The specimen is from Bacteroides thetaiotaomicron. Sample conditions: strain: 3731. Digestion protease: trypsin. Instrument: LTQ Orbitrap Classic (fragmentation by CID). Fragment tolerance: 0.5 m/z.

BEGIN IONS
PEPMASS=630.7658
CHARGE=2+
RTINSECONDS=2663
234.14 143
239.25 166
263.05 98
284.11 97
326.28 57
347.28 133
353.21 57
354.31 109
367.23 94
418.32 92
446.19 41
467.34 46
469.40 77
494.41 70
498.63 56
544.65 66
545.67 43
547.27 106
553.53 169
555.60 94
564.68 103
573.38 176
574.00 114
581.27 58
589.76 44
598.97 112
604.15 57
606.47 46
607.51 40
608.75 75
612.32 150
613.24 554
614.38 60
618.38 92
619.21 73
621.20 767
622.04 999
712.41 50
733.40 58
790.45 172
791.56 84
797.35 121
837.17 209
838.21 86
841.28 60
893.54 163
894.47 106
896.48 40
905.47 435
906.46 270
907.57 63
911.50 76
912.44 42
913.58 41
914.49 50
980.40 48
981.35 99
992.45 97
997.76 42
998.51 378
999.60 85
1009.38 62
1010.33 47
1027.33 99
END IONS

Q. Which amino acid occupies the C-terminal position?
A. The residue is lysine (K).

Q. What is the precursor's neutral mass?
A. Neutral mass = 2 × (m/z − 1.00728) = 1259.517 Da.

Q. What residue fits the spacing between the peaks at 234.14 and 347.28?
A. The interval measures 113.14 and matches leucine or isoleucine (L/I), residue mass 113.08.

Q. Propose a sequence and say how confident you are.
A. DM[+15.9949]SNGDMFLSK
Confidence: 0.99

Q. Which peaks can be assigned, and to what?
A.
| m/z | ion |
|---|---|
| 234.14 | y2 |
| 347.28 | y3 |
| 494.41 | y4 |
| 797.35 | y7 |
| 911.50 | y8 |
| 998.51 | y9 |
| 573.38 | y10^2 |
| 263.05 | b2 |
| 1027.33 | b9 |
| 980.40 | y9-H2O |
| 446.19 | b4-H2O |
| 1009.38 | b9-H2O |
| 622.04 | parent-H2O^2 |
| 912.44 | y8 iso1 |
| 999.60 | y9 iso1 |

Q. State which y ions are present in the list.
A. y2, y3, y4, y7, y8, y9 and y10.

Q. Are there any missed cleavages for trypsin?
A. No, none.